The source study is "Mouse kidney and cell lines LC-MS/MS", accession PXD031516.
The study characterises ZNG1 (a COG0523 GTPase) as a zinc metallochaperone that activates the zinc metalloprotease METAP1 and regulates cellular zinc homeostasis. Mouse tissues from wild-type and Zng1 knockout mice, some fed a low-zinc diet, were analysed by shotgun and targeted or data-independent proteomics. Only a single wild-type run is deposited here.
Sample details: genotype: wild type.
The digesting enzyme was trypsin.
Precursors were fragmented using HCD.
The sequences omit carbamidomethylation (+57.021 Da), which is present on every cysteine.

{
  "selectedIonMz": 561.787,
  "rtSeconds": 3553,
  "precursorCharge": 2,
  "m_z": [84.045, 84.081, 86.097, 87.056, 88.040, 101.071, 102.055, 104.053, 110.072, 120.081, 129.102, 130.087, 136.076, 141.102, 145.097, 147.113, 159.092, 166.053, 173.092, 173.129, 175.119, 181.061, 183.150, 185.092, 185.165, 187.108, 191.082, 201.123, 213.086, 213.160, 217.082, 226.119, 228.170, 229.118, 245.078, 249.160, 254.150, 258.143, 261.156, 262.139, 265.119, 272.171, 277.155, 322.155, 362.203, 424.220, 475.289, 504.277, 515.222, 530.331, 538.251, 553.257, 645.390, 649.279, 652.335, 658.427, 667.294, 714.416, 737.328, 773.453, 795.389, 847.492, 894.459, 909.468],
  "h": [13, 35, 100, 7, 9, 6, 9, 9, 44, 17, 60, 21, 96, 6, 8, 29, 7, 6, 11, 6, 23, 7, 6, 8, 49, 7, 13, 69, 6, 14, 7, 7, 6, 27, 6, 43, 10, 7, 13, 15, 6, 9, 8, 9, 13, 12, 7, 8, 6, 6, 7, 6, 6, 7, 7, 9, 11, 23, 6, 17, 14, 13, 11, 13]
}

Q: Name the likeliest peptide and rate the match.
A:
#1 DIVKEFEDK (0.99)

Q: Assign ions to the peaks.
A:
84.045	imm. E-18
84.081	imm. K-17
86.097	imm. L/I
88.040	a1
102.055	imm. E
120.081	imm. F
129.102	y1-18
130.087	y1-17
147.113	y1
201.123	a2
229.118	b2
262.139	y2
504.277	y8^2
538.251	y4
649.279	y5-18
667.294	y5
795.389	y6
894.459	y7
Likely co-fragmented peptide: YLTTAVITNK, 2+, precursor 562.32. Ions: y2 261.156, b2 277.155, y3 362.203, y4 475.289, y6 645.390, y8 847.492